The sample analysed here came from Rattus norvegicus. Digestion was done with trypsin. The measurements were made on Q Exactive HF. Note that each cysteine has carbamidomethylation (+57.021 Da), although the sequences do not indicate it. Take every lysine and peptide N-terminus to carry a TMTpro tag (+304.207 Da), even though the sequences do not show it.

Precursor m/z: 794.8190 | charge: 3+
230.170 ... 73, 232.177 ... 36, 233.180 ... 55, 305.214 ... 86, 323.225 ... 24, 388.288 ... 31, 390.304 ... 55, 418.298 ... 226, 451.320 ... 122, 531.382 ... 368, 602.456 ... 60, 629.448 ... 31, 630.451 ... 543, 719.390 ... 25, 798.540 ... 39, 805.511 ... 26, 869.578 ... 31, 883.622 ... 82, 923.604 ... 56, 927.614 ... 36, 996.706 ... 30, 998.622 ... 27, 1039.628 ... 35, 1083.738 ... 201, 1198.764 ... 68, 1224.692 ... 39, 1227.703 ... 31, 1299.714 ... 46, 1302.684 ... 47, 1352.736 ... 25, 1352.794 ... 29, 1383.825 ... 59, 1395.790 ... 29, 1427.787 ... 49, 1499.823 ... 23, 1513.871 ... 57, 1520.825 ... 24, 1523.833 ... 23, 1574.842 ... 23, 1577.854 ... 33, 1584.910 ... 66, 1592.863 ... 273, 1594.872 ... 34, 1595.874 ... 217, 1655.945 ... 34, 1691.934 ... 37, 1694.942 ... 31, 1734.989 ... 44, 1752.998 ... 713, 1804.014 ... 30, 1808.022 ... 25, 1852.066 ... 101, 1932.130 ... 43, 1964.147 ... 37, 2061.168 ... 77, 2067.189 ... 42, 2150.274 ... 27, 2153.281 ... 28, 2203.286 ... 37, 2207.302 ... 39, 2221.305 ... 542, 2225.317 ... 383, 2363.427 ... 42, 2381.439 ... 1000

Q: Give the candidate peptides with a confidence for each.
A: LLVPAAEGEDSLKK
Reliability: 0.99

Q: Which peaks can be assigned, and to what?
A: 305.214: tag ion; 390.304: a1; 418.298: b1; 451.320: y1; 531.382: b2; 602.456: a3; 630.451: b3; 798.540: b5; 869.578: b6; 883.622: y2; 996.706: y3; 998.622: b7; 1083.738: y4; 1198.764: y5; 1299.714: b10; 1499.823: b12; 1513.871: y8; 1584.910: y9; 1655.945: y10; 1734.989: y11-H2O; 1752.998: y11; 1852.066: y12; 1932.130: b13

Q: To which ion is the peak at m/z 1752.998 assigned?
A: The identity of the m/z 1752.998 peak is y11: the last 11 residues (PAAEGEDSLKK), charge 1+.